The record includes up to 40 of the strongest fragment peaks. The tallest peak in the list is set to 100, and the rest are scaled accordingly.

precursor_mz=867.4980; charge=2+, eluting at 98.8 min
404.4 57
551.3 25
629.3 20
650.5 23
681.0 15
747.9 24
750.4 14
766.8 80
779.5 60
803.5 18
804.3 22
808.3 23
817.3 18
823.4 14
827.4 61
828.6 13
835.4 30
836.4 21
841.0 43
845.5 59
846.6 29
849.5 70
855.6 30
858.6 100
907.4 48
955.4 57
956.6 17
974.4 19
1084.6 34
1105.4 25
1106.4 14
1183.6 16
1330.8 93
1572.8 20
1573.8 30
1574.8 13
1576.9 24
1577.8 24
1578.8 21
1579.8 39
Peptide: [TMTpro]-VFVEQPTPFLPR (confidence 0.99)
Modified residues: a TMTpro tag on the N-terminus | Bond coverage: 6 of 11 | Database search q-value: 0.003 | Protein match: Multifunctional procollagen lysine hydroxylase and glycosyltransferase LH3 (PLOD3, O60568) | Residues: 302-313 | Taxon: Homo sapiens | Measured neutral mass: 1732.981 Da
Peak assignments:
precursor-H2O 2+	858.6
y11	1330.8
y7	827.4
b4	779.5
b1	404.4
y8	955.4
b5	907.4
y9	1084.6
b2	551.3
b7	1105.4
b3	650.5
y5	629.3
y8 13C	956.6
y10	1183.6
b7 13C	1106.4
y7 13C	828.6

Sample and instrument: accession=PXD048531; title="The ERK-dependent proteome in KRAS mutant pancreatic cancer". Sample source (organism): Homo sapiens. Experimental condition: material: cultured cells; health: pancreatic ductal adenocarcinoma (KRAS mutant); extract: total peptides (global proteome); multiplexed conditions: SCH772984 1 uM vs vehicle (DMSO), 1 h and 24 h; fraction: 15. Cleavage enzyme: trypsin. Acquired on Orbitrap Fusion Lumos with CID. Fragment tolerance: 0.5 m/z.